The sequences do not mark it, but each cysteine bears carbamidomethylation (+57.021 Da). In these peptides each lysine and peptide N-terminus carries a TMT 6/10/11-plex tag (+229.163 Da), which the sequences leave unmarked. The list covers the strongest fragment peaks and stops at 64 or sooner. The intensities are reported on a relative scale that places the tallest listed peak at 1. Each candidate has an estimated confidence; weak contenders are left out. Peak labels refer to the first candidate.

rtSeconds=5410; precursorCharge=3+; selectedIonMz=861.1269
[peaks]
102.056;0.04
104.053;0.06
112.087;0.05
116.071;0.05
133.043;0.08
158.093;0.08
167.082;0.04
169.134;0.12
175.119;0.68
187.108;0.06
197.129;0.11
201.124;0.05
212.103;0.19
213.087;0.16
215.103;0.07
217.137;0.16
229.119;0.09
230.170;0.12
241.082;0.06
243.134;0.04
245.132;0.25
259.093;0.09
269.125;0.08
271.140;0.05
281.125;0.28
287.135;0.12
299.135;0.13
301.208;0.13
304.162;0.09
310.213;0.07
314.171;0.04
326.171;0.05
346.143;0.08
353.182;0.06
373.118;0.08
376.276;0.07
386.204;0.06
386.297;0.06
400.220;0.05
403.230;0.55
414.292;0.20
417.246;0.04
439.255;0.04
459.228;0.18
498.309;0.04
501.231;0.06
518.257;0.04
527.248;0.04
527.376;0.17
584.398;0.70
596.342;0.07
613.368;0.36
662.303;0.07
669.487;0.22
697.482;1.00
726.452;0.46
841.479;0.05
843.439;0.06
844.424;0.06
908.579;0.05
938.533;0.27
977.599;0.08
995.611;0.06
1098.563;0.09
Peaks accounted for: b5 697.482, b4 584.398, y1 175.119, y6 726.452, y5 613.368, internal-PNS-H2O 281.125, y8 938.533, a5 669.487, b2 414.292, internal-PN 212.103, b3 527.376, internal-PD 213.087, internal-PNS 299.135, b1 301.208, internal-PV-CO 169.134, y2-NH3 287.135, whole tag 230.170, internal-PV 197.129, y9 1098.563, internal-EE 259.093, y2 304.162, internal-VE 229.119, internal-CPD 373.118, y1-NH3 158.093, b8-H2O 977.599, immonium C(cam) 133.043, y5-NH3 596.342, internal-IPV 310.213, immonium M 104.053, b8 995.611, internal-SV 187.108, internal-EE-H2O 241.082, a2 386.297, b7 908.579, internal-PDI 326.171, y3-NH3 400.220, internal-VE-CO 201.124, immonium R-NH3 112.087, y7 841.479, y4-H2O 498.309, internal-PNSVE 527.248, internal-LE 243.134, y3 417.246, immonium E 102.056, internal-PVLE 439.255
Assignment: AILGLPNSVEEMCPDIPVLER (99%)
Modifications: only the fixed ones
Elemental formula: C110[13C]4H190N27[15N]O35S2
Theoretical neutral mass: 2580.3494 Da
Precursor mass error: +3.7 ppm
Bond coverage: 15 of 20
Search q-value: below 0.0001
Source protein: Ryanodine receptor 1 (Ryr1, E9PZQ0)
Protein's organism: Mus musculus
Observed mass: 2580.359 Da
Order not shown by the fragments: P6-N7, V9-M12, P17-V18

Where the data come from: The sample comes from Mus musculus. Conditions of this sample: material: skeletal muscle. The proteins were cleaved with trypsin. Run on Q Exactive HF.